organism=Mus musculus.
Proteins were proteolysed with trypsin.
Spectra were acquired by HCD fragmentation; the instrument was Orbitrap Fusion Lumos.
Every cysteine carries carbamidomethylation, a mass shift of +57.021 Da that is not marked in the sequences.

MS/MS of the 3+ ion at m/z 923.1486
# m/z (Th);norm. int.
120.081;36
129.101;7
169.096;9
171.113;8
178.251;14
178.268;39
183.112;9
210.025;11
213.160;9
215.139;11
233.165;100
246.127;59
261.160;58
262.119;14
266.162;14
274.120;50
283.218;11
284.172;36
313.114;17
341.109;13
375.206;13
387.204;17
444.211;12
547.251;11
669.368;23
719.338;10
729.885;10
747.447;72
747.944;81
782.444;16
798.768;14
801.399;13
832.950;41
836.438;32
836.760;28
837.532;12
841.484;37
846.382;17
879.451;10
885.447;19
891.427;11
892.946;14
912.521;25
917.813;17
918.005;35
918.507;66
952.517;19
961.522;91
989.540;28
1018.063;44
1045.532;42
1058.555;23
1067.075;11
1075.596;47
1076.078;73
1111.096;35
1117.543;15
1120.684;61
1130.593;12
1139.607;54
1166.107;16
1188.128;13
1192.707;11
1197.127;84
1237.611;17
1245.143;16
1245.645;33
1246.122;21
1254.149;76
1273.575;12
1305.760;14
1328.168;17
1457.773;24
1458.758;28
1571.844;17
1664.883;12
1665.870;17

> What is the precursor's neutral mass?
From (m/z − 1.00728) × 3 we get 2766.424 Da.

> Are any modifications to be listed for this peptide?
Yes. Reportable: deamidation on N4.

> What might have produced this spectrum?
IFNN[+0.9840]GADLSGITEENAPLKLSQAVHK (98%)

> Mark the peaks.
120.081 is imm F, 129.101 is y1-18, 169.096 is internal-AP, 171.113 is internal-GI, 215.139 is internal-IT, 233.165 is a2, 261.160 is b2, 262.119 is internal-FN, 266.162 is y2-18, 284.172 is y2, 375.206 is b3, 547.251 is b5, 669.368 is y6, 832.950 is y15^2, 885.447 is y25^3, 918.005 is y17^2, 918.507 is y17^2 isotope, 952.517 is y18-18^2, 961.522 is y18^2, 1018.063 is y19^2, 1111.096 is y21^2, 1120.684 is y10, 1130.593 is y22-18^2, 1139.607 is y22^2, 1197.127 is y23^2, 1245.143 is y24-18^2, 1245.645 is y24-18^2 isotope, 1254.149 is y24^2, 1305.760 is y12